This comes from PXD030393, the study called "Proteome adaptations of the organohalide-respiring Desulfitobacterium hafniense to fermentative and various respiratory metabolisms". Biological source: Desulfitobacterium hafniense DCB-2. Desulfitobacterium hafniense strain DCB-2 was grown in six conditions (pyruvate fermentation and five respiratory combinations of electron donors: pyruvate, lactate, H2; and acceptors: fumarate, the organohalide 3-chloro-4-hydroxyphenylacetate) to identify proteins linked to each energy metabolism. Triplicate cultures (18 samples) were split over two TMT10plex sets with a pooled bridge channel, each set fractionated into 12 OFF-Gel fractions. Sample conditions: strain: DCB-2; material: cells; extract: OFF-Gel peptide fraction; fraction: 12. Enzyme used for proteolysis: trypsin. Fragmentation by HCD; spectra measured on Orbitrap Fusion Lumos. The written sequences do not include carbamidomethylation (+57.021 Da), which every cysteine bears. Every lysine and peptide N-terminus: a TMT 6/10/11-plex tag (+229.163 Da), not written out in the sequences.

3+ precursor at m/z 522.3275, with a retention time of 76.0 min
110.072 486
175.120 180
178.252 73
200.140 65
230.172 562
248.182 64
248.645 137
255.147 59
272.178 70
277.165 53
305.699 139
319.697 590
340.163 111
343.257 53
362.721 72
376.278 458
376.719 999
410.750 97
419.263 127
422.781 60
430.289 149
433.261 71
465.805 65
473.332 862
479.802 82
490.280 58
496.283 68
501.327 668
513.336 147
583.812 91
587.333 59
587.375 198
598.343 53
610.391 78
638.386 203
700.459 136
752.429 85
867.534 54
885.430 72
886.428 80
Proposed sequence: LSAHNILNPK [99%]
Elemental formula: C65[13C]8H123N17[15N]2O18 | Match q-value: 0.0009 | Protein: DNA-directed RNA polymerase subunit beta' (rpoC, Q250N9) | Residues: 480-489 | Observed mass: 1563.961 Da | Stretches of unproven order: none
Matched peaks: {"376.719": "b_5++", "473.332": "y_2", "501.327": "b_3", "319.697": "b_4++", "230.172": "intact tag", "110.072": "immonium H", "376.278": "y_1", "638.386": "b_4", "587.375": "y_3", "430.289": "b_2", "700.459": "y_4", "752.429": "b_5", "610.391": "a_4", "433.261": "b_6++", "343.257": "b_1"}